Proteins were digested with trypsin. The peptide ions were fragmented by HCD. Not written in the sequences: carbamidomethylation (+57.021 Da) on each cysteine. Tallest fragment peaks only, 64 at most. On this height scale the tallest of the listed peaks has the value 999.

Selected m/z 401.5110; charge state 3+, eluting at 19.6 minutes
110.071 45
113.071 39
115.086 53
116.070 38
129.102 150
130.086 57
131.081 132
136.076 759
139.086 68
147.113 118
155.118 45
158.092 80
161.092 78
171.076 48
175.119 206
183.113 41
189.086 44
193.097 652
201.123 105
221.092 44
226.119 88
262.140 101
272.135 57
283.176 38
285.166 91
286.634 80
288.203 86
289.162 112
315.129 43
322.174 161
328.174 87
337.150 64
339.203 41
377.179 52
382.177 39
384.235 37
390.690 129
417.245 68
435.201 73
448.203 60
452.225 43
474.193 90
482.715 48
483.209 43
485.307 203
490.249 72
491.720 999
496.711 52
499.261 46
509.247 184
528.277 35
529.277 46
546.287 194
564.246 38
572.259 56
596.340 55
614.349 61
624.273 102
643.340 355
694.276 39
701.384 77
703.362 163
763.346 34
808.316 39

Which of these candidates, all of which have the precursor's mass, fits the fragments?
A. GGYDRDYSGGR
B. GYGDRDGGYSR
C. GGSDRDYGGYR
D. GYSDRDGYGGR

Which one? D, GYSDRDGYGGR. b and y ions matched: 2 for A, 3 for B, 3 for C and 10 for D.

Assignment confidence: 99%
Fragment annotation: y1 = 175.119, y3 = 289.162, y4 = 452.225, y5 = 509.247, y6 = 624.273, y7(2+) = 390.690, y8(2+) = 448.203, y9(2+) = 491.720, b2 = 221.092, b6 = 694.276, y1-NH3 = 158.092, y3-NH3 = 272.135, y4-NH3 = 435.201, y7-NH3 = 763.346, y7-NH3(2+) = 382.177, y9-H2O(2+) = 482.715, y9-NH3(2+) = 483.209, y10-H2O(2+) = 564.246, a2 = 193.097, internal SDRD = 474.193, imm. Y = 136.076